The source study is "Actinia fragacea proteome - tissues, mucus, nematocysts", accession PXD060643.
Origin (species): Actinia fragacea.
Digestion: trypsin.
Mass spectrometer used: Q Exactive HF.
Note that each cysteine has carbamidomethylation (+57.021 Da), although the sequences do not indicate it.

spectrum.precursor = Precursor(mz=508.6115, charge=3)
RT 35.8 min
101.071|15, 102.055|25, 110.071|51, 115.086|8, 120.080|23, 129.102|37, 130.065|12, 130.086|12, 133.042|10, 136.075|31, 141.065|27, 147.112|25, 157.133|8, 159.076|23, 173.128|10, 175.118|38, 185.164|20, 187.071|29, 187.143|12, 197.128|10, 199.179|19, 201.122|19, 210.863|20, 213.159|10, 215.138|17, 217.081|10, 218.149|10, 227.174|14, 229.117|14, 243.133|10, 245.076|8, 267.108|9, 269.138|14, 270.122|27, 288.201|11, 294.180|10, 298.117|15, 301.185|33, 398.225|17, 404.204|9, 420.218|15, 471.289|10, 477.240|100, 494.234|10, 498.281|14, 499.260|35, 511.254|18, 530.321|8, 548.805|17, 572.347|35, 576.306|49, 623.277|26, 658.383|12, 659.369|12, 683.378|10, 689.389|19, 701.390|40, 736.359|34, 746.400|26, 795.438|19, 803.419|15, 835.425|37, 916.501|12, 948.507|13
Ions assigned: [(175.118, "y1+ +R"), (420.218, "y4+ +GST"), (477.240, "y5+ +G"), (576.306, "y6+ +V"), (689.389, "y7+ +L"), (494.234, "b4+"), (623.277, "b5+ +E"), (736.359, "b6+ +I"), (835.425, "b7+ +V"), (948.507, "b8+ +L"), (102.055, "imm E"), (110.071, "imm H")]
Peptide: NEIHEIVLVGGSTR
Posterior probability: 0.99
Chemical formula: C65H110N20O22
Calculated monoisotopic mass: 1522.8104 Da
Backbone bonds with an ion: 8 of 13
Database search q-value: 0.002
Stretches of unproven order: N1-H4, G11-T13